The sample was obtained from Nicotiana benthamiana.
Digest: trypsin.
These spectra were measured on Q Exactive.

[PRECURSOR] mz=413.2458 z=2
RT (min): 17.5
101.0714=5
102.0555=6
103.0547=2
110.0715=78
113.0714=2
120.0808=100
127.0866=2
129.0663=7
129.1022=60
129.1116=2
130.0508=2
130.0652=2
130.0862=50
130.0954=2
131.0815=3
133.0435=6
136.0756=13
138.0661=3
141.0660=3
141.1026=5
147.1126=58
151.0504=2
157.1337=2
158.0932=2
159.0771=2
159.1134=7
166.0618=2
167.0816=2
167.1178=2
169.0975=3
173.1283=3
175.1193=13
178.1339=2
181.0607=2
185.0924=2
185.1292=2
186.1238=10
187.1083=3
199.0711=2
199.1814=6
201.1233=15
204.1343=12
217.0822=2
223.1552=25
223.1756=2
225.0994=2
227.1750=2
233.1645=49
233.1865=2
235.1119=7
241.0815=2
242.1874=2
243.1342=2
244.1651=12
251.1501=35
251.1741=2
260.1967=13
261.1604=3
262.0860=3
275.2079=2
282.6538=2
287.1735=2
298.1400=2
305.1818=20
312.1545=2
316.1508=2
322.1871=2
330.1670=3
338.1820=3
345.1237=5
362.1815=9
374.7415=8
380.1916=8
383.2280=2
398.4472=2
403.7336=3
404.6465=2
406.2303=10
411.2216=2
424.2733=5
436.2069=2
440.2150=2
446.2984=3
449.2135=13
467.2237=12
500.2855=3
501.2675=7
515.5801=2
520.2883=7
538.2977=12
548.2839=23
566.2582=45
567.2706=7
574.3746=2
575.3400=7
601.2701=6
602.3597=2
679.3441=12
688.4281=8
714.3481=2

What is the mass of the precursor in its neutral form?
The calculation (m/z − 1.00728) × 2 returns 824.477 Da.

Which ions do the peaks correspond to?
y1 = 147.1126 | y2 = 260.1967 | y4 = 446.2984 | y5 = 575.3400 | y6 = 688.4281 | b2 = 251.1501 | b3 = 380.1916 | b4 = 467.2237 | y1-18 = 129.1022 | y1-17 = 130.0862 | y2-18 = 242.1874 | b3-18 = 362.1815 | b4-18 = 449.2135 | b5-18 = 548.2839 | a2 = 223.1552 | ESV-18 internal = 298.1400 | LES-18 internal = 312.1545 | ESV internal = 316.1508 | LES internal = 330.1670 | immonium E = 102.0555 | immonium H = 110.0715

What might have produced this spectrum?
{"HLESVIK": "confident"}

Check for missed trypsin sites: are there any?
None present.

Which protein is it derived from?
Dynamin-related protein 1E-like (LOC104249573, A0A1U7Z043, Nicotiana sylvestris), residues 290 to 296 (other genes whose proteins hold it: 3).

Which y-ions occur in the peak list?
y1, y2, y4, y5 and y6.